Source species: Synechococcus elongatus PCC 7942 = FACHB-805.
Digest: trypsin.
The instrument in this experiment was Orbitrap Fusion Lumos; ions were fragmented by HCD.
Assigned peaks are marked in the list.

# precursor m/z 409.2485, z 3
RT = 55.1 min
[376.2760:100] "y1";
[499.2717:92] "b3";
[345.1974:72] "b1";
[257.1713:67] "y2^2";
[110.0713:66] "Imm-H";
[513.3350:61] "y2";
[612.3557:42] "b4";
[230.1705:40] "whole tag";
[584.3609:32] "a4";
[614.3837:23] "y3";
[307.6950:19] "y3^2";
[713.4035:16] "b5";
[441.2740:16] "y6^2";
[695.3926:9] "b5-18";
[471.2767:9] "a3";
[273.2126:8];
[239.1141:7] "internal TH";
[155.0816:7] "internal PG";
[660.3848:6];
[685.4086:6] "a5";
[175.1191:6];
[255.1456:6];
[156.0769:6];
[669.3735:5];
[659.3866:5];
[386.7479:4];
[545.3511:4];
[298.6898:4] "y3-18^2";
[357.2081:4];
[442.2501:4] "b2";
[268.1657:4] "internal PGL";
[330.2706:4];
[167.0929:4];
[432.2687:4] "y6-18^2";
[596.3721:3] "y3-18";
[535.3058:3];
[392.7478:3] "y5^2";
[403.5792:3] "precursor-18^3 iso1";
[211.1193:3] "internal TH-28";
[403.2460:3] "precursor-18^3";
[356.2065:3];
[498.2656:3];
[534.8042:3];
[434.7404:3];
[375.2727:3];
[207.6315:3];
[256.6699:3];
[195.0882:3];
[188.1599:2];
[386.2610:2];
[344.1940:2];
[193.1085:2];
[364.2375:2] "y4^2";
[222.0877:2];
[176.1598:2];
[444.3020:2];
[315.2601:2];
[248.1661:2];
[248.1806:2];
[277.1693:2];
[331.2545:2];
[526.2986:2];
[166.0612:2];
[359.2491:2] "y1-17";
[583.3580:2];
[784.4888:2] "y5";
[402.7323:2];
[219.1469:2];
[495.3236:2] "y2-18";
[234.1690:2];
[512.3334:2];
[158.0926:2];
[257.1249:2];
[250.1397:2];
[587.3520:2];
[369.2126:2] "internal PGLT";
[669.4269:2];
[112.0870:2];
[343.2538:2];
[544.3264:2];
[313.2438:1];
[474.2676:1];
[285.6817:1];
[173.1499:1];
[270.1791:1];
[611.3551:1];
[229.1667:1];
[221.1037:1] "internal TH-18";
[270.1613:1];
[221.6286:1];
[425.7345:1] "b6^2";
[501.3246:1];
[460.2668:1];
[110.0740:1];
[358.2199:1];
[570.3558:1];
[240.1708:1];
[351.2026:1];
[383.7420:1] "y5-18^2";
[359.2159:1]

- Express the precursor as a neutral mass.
  Result 1224.724 Da; calc: (m/z − 1.00728) × 3.

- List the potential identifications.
  1) [+229.1629]-DPGLTHK[+229.1629] (confident)

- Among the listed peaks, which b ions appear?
  b1, b2, b3, b4, b5 and b6.

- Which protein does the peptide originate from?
  Dihydroorotase, multifunctional complex type (Synpcc7942_0488, Q31QZ9), residues 67 to 73.

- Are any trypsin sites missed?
  Missed cleavages: none.

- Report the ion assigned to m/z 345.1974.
  Assignment for m/z 345.1974: b1, i.e. the first residue (D), charge 1+.